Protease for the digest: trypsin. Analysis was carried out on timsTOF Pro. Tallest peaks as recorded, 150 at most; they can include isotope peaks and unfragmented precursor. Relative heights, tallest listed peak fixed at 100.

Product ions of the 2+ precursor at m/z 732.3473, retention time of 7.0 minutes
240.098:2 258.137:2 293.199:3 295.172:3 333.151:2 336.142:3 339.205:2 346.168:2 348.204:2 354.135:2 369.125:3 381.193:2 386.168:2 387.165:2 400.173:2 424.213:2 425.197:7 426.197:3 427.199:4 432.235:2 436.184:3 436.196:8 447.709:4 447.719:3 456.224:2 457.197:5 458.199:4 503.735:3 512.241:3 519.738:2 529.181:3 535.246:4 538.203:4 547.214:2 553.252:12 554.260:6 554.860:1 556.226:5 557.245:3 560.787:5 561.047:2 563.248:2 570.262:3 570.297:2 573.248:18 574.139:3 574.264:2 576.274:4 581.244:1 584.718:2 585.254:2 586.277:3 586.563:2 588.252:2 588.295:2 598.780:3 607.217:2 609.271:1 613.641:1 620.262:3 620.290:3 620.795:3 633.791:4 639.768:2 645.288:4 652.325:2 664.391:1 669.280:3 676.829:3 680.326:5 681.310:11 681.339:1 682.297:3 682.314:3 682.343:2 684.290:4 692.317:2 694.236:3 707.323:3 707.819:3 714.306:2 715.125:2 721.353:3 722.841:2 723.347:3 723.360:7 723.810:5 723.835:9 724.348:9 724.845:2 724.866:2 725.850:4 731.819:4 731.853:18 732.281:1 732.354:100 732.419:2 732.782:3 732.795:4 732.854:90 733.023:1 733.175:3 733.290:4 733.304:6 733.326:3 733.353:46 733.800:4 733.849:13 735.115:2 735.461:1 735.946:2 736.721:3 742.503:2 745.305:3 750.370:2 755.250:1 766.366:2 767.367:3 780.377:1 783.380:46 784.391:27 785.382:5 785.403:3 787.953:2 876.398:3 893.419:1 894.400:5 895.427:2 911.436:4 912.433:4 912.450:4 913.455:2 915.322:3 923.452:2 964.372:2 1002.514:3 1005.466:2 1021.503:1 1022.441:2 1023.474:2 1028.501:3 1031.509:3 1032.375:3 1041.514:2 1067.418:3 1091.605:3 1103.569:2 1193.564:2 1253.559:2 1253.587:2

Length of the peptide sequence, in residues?
Number of residues: 12.

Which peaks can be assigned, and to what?
y3 436.196
y4 573.248
y6 783.380
y7 911.436
y7 2+ 456.224
y10 2+ 620.290
y11 2+ 676.829
b4 425.197
b5 553.252
b6 681.310
b9 1028.501
b11 2+ 645.288
y4-NH3 556.226
y7-H2O 893.419
y7-NH3 894.400
y7-NH3 2+ 447.709
b5-H2O 535.246
p-H2O 2+ 723.347
p-NH3 2+ 723.835
internal-AEQQ 457.197
internal-PIHTC(cam) 609.271
b4 isotope 426.197
b5 isotope 554.260
y10 2+ isotope 620.795
b6 isotope 682.314
y7 isotope 912.433

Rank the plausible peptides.
(pyro)-QLAEQQPIHTC(cam)R 99%

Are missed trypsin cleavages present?
No.

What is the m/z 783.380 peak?
m/z 783.380 corresponds to y6, i.e. the last 6 residues (PIHTCR), charge 1+.

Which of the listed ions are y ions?
y3, y4, y6, y7, y10 and y11.

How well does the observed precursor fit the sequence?
m/z (calc) = 732.3566; error = -12.7 ppm.